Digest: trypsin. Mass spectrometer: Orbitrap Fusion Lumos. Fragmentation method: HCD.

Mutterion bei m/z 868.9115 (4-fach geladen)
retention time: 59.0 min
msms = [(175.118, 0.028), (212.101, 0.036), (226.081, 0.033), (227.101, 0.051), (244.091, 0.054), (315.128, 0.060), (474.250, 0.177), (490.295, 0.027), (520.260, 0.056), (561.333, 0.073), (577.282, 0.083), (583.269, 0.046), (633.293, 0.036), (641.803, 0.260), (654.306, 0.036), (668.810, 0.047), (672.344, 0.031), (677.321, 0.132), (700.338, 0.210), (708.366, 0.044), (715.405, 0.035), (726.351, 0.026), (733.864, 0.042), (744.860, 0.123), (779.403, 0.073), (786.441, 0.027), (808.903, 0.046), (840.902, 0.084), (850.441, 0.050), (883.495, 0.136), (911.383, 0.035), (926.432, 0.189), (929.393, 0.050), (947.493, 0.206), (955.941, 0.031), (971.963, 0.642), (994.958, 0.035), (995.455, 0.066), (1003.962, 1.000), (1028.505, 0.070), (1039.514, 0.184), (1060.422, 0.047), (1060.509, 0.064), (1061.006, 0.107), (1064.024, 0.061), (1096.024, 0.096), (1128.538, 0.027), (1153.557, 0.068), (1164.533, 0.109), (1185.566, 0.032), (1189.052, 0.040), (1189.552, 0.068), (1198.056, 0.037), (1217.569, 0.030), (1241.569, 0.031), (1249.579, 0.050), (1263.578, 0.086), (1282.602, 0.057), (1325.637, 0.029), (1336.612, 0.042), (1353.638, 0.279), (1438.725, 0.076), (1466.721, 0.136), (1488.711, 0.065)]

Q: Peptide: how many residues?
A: Residue count: 30.

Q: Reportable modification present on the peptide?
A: Yes; oxidation on M25.

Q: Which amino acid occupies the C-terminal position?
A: Arginine, symbol R.

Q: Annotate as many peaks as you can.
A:
175.118: y1 +R
490.295: y4 +TTL
561.333: y5 +A
708.366: y6 +M[+15.9949]
779.403: y7 +A
850.441: y8 +A
947.493: y9 +P
474.250: y9^2
840.902: y15^2
1003.962: y18^2 +PND
1060.509: y19^2 +I
1096.024: y20^2 +A
1217.569: y22^2 +NE
700.338: b5
926.432: b7 +PE
1039.514: b8 +L
520.260: b8^2
1153.557: b9 +N
577.282: b9^2
1282.602: b10 +E
641.803: b10^2
1353.638: b11 +A
677.321: b11^2
1466.721: b12 +I
733.864: b12^2
1198.056: b20^2
1263.578: b21^2 +M
715.405: y7-CH4SO
786.441: y8-CH4SO
883.495: y9-CH4SO
808.903: y15-CH4SO^2
971.963: y18-CH4SO^2
994.958: y18-H2O^2
995.455: y18-NH3^2
1028.505: y19-CH4SO^2
1064.024: y20-CH4SO^2
1185.566: y22-CH4SO^2
633.293: b10-NH3^2
1336.612: b11-NH3
668.810: b11-NH3^2
1189.052: b20-H2O^2
1189.552: b20-NH3^2
672.344: a5
1325.637: a11
1438.725: a12
212.101: int PN
226.081: int NE-H2O
227.101: int EP
244.091: int NE
315.128: int NEA
583.269: int PELNE
654.306: int PELNEA
1061.006: y19^2 13C

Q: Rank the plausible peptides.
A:
#1 LDRWEPELNEAIPNDERDTTMPAAM[+15.9949]ATTLR, 99%

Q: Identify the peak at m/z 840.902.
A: m/z 840.902 represents y15^2, namely the last 15 residues (ERDTTMPAAMATTLR), charge 2+.

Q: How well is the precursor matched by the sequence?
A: From the calculated m/z, 868.9172, an error of -6.6 ppm follows.